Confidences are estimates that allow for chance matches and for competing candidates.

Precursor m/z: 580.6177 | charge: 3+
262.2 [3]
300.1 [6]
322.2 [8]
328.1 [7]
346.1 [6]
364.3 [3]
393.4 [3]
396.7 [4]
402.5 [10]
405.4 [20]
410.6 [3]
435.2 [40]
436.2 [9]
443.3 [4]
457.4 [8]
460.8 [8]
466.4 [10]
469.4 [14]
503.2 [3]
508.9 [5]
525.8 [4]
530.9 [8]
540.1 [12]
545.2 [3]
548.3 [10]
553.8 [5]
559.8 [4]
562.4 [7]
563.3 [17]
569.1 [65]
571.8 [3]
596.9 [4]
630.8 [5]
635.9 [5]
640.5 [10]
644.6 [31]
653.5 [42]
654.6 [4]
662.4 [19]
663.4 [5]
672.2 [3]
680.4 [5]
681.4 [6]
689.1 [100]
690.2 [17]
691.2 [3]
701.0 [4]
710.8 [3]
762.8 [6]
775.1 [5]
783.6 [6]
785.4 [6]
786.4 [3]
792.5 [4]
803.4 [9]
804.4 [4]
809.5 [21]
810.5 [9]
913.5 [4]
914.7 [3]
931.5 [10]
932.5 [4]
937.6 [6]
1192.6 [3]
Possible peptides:
#1 ESFPNDLQFNILM(ox)R (99%)
Modified residues: oxidation on M13; Monoisotopic mass: 1738.8349 Da; Mass error: -2.1 ppm; Cleavages seen: 9 of 13; Order not shown by the fragments: E1-F3, N5-D6, M13-R14
Annotated peaks: 322.2 y2; 346.1 b3-H2O; 364.3 b3; 402.5 b7^2; 405.4 y6^2; 435.2 y3; 436.2 y3 M+1; 457.4 b8-H2O^2; 466.4 b8^2; 469.4 y7^2; 525.8 y8^2; 540.1 b9^2; 548.3 y4; 596.9 b10^2; 640.5 y10^2; 644.6 b11-H2O^2; 653.5 b11^2; 662.4 y5; 663.4 y5 M+1; 672.2 b6-H2O; 689.1 y11^2; 803.4 b7; 804.4 b7 M+1; 809.5 y6; 810.5 y6 M+1; 931.5 b8; 932.5 b8 M+1; 937.6 y7; 1192.6 b10

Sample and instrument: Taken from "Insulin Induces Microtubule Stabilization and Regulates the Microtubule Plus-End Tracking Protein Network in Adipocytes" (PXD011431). Organisms in this study: Rattus norvegicus and Mus musculus. Immunoprecipitation, SDS-PAGE with Coomassie stain; interactome lanes cut into seven slices or single protein bands excised; in-gel trypsin digestion, C18 desalting; LC-MS/MS on Orbitrap Elite and Orbitrap Fusion Lumos. MS2 resolution: low (0.5 m/z tolerance).